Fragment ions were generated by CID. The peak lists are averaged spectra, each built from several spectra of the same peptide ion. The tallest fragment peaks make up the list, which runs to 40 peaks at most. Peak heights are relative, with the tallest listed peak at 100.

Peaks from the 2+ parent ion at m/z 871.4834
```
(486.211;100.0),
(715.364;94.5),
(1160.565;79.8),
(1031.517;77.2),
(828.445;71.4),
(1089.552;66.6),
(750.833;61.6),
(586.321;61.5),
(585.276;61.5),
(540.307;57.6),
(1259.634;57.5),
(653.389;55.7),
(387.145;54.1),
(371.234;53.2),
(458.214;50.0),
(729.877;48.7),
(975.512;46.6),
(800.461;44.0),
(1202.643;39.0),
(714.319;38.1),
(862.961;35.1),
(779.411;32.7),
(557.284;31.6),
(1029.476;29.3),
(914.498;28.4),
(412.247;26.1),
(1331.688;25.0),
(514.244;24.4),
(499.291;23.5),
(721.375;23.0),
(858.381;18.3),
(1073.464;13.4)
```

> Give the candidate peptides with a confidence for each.
LAVQQLNFIESQPVR (confidence 0.99)

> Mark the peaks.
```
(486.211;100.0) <n/a>,
(715.364;94.5) <y6>,
(1160.565;79.8) <n/a>,
(1031.517;77.2) <n/a>,
(828.445;71.4) <y7>,
(1089.552;66.6) <y9>,
(750.833;61.6) <n/a>,
(586.321;61.5) <y5>,
(585.276;61.5) <n/a>,
(540.307;57.6) <b5>,
(1259.634;57.5) <n/a>,
(653.389;55.7) <b6>,
(387.145;54.1) <n/a>,
(371.234;53.2) <y3>,
(458.214;50.0) <internal IESQ>,
(729.877;48.7) <y12²⁺>,
(975.512;46.6) <y8>,
(800.461;44.0) <n/a>,
(1202.643;39.0) <y10>,
(714.319;38.1) <n/a>,
(862.961;35.1) <precursor-NH3²⁺>,
(779.411;32.7) <y13²⁺>,
(557.284;31.6) <n/a>,
(1029.476;29.3) <n/a>,
(914.498;28.4) <b8>,
(412.247;26.1) <b4>,
(1331.688;25.0) <n/a>,
(514.244;24.4) <n/a>,
(499.291;23.5) <y4>,
(721.375;23.0) <n/a>,
(858.381;18.3) <n/a>,
(1073.464;13.4) <n/a>
```

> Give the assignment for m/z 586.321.
Assignment for m/z 586.321: y5, i.e. the last 5 residues (SQPVR), charge 1+.

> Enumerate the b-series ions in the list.
b4, b5, b6 and b8.

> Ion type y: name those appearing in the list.
y3, y4, y5, y6, y7, y8, y9, y10, y12 and y13.